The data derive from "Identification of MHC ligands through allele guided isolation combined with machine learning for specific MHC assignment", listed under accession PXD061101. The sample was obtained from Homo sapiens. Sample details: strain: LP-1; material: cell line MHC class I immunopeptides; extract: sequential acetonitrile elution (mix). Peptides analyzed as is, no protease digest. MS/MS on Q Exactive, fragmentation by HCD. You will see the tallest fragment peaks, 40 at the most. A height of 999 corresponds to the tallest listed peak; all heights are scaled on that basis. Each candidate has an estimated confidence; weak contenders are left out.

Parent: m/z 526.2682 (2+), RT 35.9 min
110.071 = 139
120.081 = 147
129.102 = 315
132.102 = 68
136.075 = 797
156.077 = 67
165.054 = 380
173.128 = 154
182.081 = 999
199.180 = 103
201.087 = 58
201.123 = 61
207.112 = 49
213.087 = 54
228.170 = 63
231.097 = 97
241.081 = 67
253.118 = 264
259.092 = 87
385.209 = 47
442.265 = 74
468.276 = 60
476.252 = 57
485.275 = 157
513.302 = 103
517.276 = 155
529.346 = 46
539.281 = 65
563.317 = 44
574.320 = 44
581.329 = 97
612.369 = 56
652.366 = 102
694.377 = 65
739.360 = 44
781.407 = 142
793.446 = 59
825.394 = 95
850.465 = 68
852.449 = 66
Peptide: EEVKIAEAY
ID confidence: very strong, 99%
Modifications: none; Source protein: ADP-ribosylation factor-binding protein GGA1 (GGA1, Q9UJY5); Location: 128-136; Stretches of unproven order: K4-E7
Marked peaks: 182.081 is y1, 136.075 is Imm-Y, 253.118 is y2, 781.407 is b7-H2O, 652.366 is b6-H2O, 231.097 is a2, 581.329 is b5-H2O, 259.092 is b2, 442.265 is internal-KIAE, 241.081 is b2-H2O, 852.449 is b8-H2O, 694.377 is y6, 228.170 is internal-VK, 793.446 is y7, 201.087 is internal-AE, 385.209 is internal-IAEA